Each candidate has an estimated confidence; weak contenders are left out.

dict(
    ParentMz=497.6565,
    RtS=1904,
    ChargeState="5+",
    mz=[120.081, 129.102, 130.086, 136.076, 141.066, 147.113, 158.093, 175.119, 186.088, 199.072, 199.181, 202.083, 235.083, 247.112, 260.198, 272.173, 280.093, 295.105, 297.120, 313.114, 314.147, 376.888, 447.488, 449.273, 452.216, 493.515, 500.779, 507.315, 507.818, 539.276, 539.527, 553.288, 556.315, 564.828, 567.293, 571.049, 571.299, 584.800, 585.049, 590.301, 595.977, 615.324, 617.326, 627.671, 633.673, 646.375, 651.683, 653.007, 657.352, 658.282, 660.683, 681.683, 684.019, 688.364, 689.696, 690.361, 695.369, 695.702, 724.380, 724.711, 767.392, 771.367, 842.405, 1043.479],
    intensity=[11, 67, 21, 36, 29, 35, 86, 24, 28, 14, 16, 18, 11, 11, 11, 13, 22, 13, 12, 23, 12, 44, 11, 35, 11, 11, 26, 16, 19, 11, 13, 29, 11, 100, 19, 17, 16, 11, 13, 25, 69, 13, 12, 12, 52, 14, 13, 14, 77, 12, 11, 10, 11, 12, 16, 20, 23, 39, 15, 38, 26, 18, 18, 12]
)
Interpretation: NAQSNALQEREDDRVGLVRGEK
Reliability: highly likely, 90%
Molecular formula: C100H170N36O38
Monoisotopic mass: 2483.2477 Da
Precursor mass error: -0.6 ppm
Explained intensity: 54%
Protein: Cation-independent mannose-6-phosphate receptor (IGF2R, P11717)
Location: 2437-2458
Organism: Homo sapiens
Measured neutral mass: 2483.246 Da
Explained peaks: y1 (147.113), y9++ (507.315), y10++ (564.828), y10+++ (376.888), y14+++ (553.288), y15+++ (595.977), y16+++ (633.673), y17+++ (657.352), y18+++ (695.369), y19+++ (724.380), b2 (186.088), b3 (314.147), y1-H2O (129.102), y1-NH3 (130.086), y10-NH3++ (556.315), b3-NH3 (297.120), a2 (158.093), int SN (202.083), y9++ isotope (507.818), y18+++ isotope (695.702), y19+++ isotope (724.711)

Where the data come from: Sample source (organism): Homo sapiens. Sample details: clinical group: histologically normal; time: fetal; material: liver; extract: basic reversed-phase peptide fractionation; method: basic reversed-phase fractionation, LTQ Orbitrap Elite; fraction: 08. Enzyme used for proteolysis: trypsin. Ion dissociation was performed by HCD.